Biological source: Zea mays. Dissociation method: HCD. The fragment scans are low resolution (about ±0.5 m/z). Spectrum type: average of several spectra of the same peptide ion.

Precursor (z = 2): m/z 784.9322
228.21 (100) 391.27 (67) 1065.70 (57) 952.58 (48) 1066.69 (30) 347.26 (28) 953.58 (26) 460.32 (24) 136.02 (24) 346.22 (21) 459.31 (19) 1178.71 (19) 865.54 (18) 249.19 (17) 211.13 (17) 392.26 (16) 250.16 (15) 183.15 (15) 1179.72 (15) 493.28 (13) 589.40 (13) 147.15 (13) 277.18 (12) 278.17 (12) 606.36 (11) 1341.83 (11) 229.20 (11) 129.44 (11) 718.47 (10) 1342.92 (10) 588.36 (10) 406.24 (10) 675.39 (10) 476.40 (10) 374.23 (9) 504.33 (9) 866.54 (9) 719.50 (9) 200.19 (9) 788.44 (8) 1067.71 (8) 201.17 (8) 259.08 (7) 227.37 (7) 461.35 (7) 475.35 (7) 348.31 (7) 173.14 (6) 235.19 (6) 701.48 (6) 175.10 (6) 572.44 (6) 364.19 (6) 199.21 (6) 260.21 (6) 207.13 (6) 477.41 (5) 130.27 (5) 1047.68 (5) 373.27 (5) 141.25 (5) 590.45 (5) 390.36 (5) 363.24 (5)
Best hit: INYILSFEEISLK
Probability correct: 99%
Marked peaks: b2 = 228.21; b3 = 391.27; y9 = 1065.70; y8 = 952.58; y9 isotope = 1066.69; y3 = 347.26; y8 isotope = 953.58; y4 = 460.32; imm Y = 136.02; y10 = 1178.71; y7 = 865.54; b2-NH3 = 211.13; b3 isotope = 392.26; y10 isotope = 1179.72; y5 = 589.40; y1 = 147.15; y11 = 1341.83; y6 = 718.47; y11 isotope = 1342.92; a4 = 476.40; b3-NH3 = 374.23; b4 = 504.33; y7 isotope = 866.54; a2 = 200.19; y4 isotope = 461.35; y6-NH3 = 701.48; y5-NH3 = 572.44; y2 = 260.21; y9-H2O = 1047.68; b3-H2O = 373.27; y5 isotope = 590.45; a3 = 363.24